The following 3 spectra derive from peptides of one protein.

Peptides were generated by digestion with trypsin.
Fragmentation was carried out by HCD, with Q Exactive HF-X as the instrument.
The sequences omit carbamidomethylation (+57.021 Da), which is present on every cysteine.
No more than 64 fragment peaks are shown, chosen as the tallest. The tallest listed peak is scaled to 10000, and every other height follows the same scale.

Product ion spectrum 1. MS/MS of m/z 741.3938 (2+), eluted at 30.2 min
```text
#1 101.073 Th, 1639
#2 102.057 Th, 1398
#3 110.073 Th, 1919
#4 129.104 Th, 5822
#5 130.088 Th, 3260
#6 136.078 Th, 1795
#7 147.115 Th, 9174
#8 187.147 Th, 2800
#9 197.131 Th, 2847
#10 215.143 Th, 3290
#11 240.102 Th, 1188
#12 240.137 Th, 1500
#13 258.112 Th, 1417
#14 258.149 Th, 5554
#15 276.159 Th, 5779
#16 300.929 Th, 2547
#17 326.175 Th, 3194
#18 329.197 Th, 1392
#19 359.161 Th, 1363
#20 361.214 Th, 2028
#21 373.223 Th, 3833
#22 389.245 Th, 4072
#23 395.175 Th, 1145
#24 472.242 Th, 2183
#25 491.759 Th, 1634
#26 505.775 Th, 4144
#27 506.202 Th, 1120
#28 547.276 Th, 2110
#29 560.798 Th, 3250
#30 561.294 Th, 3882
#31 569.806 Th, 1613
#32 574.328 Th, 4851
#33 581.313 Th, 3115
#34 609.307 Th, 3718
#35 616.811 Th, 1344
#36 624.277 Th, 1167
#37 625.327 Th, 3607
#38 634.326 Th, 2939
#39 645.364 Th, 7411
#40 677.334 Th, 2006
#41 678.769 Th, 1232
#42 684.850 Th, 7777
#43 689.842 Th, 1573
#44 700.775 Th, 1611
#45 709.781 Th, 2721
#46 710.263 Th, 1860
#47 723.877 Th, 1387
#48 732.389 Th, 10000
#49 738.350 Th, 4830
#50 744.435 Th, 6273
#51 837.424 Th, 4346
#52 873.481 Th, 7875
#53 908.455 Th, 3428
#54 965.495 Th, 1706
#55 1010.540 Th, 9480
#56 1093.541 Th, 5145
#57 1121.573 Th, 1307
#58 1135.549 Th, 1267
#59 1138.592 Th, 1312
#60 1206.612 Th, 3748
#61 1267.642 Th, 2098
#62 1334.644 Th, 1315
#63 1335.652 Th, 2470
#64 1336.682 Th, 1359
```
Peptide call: LTEQHEVAGQLEK (99%)
Fragment assignments:
101.073	imm Q
102.057	imm E
110.073	imm H
129.104	y1-18
130.088	y1-17
147.115	y1
187.147	a2
197.131	b2-18
215.143	b2
240.102	int EQ-18
258.112	int EQ
258.149	y2-18
276.159	y2
326.175	b3-18
359.161	int TEQ
389.245	y3
395.175	int EQH
472.242	b4
505.775	y9^2
547.276	b10^2
560.798	y10-18^2
561.294	y10-17^2
569.806	y10^2
574.328	y5
581.313	a5
609.307	b5
625.327	y11-18^2
634.326	y11^2
645.364	y6
684.850	y12^2
732.389	parent-18^2
738.350	b6
744.435	y7
837.424	b7
873.481	y8
908.455	b8
1010.540	y9
1093.541	b10
1121.573	y10-17
1138.592	y10
1206.612	b11
1267.642	y11

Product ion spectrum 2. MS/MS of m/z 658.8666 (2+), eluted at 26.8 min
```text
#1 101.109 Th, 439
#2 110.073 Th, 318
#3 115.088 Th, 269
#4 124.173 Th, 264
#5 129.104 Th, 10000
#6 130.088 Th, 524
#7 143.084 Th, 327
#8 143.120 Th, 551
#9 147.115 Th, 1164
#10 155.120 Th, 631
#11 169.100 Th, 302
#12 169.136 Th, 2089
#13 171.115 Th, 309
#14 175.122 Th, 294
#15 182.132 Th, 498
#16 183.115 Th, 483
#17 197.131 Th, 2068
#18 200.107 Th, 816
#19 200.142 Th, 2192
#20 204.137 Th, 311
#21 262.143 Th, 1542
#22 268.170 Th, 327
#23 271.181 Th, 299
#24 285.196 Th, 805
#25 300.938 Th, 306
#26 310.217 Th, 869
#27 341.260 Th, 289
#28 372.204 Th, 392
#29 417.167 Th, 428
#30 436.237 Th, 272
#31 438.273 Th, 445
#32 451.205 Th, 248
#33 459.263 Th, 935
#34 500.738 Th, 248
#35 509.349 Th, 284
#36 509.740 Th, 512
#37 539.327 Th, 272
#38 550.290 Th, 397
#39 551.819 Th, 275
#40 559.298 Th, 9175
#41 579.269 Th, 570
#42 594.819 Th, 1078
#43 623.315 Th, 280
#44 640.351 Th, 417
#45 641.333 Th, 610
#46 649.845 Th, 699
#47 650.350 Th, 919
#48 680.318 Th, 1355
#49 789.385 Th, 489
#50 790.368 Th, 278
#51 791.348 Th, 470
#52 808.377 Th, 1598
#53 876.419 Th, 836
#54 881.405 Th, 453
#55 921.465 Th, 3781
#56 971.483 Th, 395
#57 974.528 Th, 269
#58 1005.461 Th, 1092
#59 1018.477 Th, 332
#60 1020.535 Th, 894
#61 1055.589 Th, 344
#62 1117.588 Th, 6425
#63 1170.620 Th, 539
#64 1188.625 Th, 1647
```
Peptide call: KAPVLQTSTEDK (99%)
Fragment assignments:
101.109	a1
129.104	y1-18
130.088	y1-17
147.115	y1
169.100	int AP
169.136	int PV-28
182.132	b2-18
183.115	b2-17
197.131	int PV
200.142	b2
262.143	y2
268.170	int APV
310.217	int PVL
438.273	int PVLQ
509.349	b5
539.327	int PVLQT
550.290	y10-18^2
559.298	y10^2
579.269	y5
594.819	y11^2
650.350	parent-17^2
680.318	y6
790.368	y7-18
791.348	y7-17
808.377	y7
921.465	y8
1020.535	y9
1055.589	b10
1117.588	y10
1170.620	b11
1188.625	y11

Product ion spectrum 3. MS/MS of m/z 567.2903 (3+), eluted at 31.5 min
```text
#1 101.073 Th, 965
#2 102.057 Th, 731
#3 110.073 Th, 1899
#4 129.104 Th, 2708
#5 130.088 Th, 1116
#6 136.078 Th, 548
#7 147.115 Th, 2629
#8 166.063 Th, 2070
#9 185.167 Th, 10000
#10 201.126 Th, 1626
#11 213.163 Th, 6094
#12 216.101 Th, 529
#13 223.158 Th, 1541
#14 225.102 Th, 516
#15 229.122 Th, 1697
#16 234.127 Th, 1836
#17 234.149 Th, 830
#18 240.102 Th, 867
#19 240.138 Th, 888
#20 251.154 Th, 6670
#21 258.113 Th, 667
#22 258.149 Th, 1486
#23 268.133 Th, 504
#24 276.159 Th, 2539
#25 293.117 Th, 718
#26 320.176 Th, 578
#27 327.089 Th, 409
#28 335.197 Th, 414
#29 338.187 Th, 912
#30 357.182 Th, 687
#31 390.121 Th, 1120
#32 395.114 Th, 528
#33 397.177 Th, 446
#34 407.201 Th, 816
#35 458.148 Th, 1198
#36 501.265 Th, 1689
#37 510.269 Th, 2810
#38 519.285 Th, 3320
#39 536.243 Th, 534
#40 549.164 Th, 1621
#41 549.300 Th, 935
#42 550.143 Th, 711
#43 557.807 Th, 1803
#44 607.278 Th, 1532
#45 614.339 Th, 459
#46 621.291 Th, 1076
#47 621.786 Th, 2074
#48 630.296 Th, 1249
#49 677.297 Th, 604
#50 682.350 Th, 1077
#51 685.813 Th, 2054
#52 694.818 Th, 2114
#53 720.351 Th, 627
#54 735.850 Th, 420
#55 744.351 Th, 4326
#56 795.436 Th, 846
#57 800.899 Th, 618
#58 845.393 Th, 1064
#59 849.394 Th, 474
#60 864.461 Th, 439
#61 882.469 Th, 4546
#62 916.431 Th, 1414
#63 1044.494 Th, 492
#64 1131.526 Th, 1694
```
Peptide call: VLVEQSQATHAEMEK (99%)
Fragment assignments:
101.073	imm Q
102.057	imm E
110.073	imm H
129.104	y1-18
130.088	y1-17
147.115	y1
185.167	a2
201.126	int VE-28
213.163	b2
216.101	int QS
229.122	int VE
240.102	int EQ-18
258.113	int EQ
258.149	y2-18
276.159	y2
357.182	int VEQ
407.201	y3
536.243	y4
607.278	y5
621.291	y11-18^2
621.786	y11-17^2
630.296	y11^2
685.813	y12-18^2
694.818	y12^2
744.351	y13^2
800.899	y14^2
845.393	y7
916.431	y8
1044.494	y9
1131.526	y10
Probable co-eluting peptide: LHSLYPSTSK/2 at m/z 566.81, with y2 234.149, b2 251.154, y3 335.197, b3 338.187, y5 519.285, b5 614.339, y6 682.350, y7 795.436, y8 882.469

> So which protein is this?
NlpC/P60 family protein (RAK27_03750, A0AAW9JR37, Carnobacterium maltaromaticum).

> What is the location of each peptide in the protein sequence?
VLVEQSQATHAEMEK (71-85), LTEQHEVAGQLEK (172-184), KAPVLQTSTEDK (240-251).

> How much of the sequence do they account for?
40 of 397 residues covered (10%).